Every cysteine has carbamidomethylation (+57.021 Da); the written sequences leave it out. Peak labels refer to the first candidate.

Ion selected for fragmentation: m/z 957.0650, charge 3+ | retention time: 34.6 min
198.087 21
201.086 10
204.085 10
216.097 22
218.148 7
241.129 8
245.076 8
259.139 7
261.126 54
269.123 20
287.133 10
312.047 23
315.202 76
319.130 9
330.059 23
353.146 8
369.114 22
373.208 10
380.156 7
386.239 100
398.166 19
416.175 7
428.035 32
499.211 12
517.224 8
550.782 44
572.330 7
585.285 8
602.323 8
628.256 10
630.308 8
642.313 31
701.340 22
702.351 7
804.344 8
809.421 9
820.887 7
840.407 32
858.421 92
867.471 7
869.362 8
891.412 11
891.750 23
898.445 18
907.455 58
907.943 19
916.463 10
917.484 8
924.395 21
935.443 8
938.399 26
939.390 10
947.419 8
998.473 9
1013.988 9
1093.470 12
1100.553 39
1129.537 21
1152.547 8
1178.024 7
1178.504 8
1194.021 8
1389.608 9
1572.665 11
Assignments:
218.148	y2+ +AK
315.202	y3+ +P
386.239	y4+ +A
630.308	y6+ +ED
701.340	y7+ +A
916.463	y9+ +SK
1100.553	y11+ +PS
550.782	y11++
216.097	b3+ +AGS
287.133	b4+ +A
416.175	b5+ +E
517.224	b6+ +T
804.344	b9+ +ESA
585.285	y12-H3PO4++
642.313	y13-H3PO4++
869.362	y17-H3PO4++
1178.024	y23-H3PO4++
198.087	b3-H2O+
269.123	b4-H2O+
398.166	b5-H2O+
499.211	b6-H2O+
628.256	b7-H2O+
1389.608	b15-H3PO4+
259.139	a4+
201.086	int. AE
245.076	int. ED
Leading candidate: AGSAETESATKAS[Phospho]TDNS[Phospho]PSSKAEDAPAK as its M+1 isotope
Confidence in the match: leaning, 65%
Not ruled out: AGSAETESATKAST[Phospho]DNS[Phospho]PSSKAEDAPAK as its M+1 isotope, doubtful, 20%; AGSAETESAT[Phospho]KASTDNS[Phospho]PSSKAEDAPAK as its M+1 isotope, doubtful, 5%; AGSAETES[Phospho]ATKASTDNS[Phospho]PSSKAEDAPAK as its M+1 isotope, doubtful, 5%
Neutral mass: 2868.173 Da (M+1 peak)

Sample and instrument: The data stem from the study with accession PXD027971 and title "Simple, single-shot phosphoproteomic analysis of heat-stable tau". The study's record names Macaca mulatta and Rattus norvegicus. Experimental condition: material: dorsolateral prefrontal cortex; time: 28.6 years of age; age group: aged; extract: heat-stable fraction, TiO2 phosphopeptide enrichment. Proteins were cut into peptides with trypsin. The instrument was Q Exactive.